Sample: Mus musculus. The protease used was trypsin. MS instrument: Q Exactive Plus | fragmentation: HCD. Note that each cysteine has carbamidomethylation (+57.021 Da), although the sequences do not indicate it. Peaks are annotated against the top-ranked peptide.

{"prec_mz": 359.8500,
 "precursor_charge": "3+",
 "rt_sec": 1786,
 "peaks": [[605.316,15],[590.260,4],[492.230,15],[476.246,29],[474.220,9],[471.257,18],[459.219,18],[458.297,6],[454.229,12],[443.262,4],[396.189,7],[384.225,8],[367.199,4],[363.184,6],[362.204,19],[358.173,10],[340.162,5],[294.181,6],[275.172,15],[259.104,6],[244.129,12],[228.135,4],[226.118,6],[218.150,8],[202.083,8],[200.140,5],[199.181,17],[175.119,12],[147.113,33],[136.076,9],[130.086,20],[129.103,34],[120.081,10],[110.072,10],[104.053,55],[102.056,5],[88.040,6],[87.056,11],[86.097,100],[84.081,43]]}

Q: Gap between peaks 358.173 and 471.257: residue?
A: Gap: 113.084 | Match: leucine or isoleucine (L/I) | Residue mass: 113.084

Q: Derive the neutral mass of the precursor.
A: 1076.528 Da; that is (m/z − 1.00728) times 3.

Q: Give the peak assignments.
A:
147.11	y1 +K
218.15	y2 +A
275.17	y3 +G
362.20	y4 +S
476.25	y5 +N
244.13	b2 +DK
358.17	b3 +N
471.26	b4 +L
129.10	y1-H2O
130.09	y1-NH3
200.14	y2-H2O
459.22	y5-NH3
590.26	y6-NH3
226.12	b2-H2O
340.16	b3-H2O
454.23	b4-NH3
88.04	a1
443.26	a4
202.08	int. NS
228.14	int. NL
259.10	int. NSG
84.08	immonium K-NH3
86.10	immonium L/I
87.06	immonium N
104.05	immonium M

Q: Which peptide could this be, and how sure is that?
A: DKNLMNSGAK [secure]

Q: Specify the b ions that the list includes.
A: b2, b3 and b4.

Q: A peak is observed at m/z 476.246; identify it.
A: The ion observed at m/z 476.246 is y5. It represents the last 5 residues (NSGAK), charge 1+.

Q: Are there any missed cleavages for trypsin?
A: Uncut after K2; total 1.